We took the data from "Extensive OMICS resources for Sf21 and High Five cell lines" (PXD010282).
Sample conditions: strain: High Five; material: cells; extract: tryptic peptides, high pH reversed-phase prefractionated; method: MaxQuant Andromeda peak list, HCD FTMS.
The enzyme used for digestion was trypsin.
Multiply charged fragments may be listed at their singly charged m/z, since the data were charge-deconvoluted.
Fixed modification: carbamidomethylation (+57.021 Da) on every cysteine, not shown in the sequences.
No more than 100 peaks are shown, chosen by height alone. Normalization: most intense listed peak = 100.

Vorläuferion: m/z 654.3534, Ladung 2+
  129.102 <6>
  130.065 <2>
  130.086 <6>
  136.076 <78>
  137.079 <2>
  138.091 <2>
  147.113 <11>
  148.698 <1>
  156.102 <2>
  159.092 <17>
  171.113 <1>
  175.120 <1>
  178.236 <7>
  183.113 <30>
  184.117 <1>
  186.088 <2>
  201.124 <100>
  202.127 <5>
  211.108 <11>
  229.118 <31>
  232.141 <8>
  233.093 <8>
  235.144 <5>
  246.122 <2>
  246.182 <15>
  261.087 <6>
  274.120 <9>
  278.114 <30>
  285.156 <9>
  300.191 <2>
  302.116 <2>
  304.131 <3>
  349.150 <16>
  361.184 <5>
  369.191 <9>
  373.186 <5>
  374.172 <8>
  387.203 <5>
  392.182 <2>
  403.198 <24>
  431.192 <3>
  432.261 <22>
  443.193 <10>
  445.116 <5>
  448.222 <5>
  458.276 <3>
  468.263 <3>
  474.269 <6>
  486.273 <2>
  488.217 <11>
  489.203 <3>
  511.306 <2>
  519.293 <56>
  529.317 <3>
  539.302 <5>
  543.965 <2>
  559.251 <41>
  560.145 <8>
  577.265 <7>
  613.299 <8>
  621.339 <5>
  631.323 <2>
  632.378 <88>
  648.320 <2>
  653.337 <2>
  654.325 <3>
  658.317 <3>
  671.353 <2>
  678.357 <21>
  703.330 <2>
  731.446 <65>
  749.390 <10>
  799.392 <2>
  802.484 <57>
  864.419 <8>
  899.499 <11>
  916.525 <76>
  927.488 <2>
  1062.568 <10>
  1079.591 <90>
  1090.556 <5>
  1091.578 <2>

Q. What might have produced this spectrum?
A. EVYNAVLSWVK (99%)

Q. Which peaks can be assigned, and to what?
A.
y1-H2O	129.102
y1-NH3	130.086
imm. Y	136.076
imm. Y 13C	137.079
y1	147.113
imm. W	159.092
internal AV	171.113
internal NA	186.088
a2	201.124
a2 13C	202.127
b2-H2O	211.108
b2	229.118
internal SW-CO	246.122
y2	246.182
internal SW	274.120
internal YN	278.114
internal NAV	285.156
internal VLS	300.191
internal YNA	349.150
internal LSW-H2O	369.191
internal SWV	373.186
b3-H2O	374.172
internal LSW	387.203
b3	392.182
y3	432.261
internal VYNA	448.222
internal VLSW	486.273
b4-H2O	488.217
b4-NH3	489.203
y4	519.293
b5-H2O	559.251
b5	577.265
y5	632.378
b6-H2O	658.317
y6	731.446
y7	802.484
y8-NH3	899.499
y8	916.525
y9-NH3	1062.568
y9	1079.591

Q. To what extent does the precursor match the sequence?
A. The expected m/z is 654.3533, making the error +0.1 ppm.

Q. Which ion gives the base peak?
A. The peak at m/z 201.124 is assigned to a2, which represents the first 2 residues (EV), charge 1+, minus CO.

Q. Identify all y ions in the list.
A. y1, y2, y3, y4, y5, y6, y7, y8 and y9.

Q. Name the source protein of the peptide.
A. Kelch-like protein diablo (LOC113495062, A0A7E5VMB9, Trichoplusia ni), residues 245 to 255.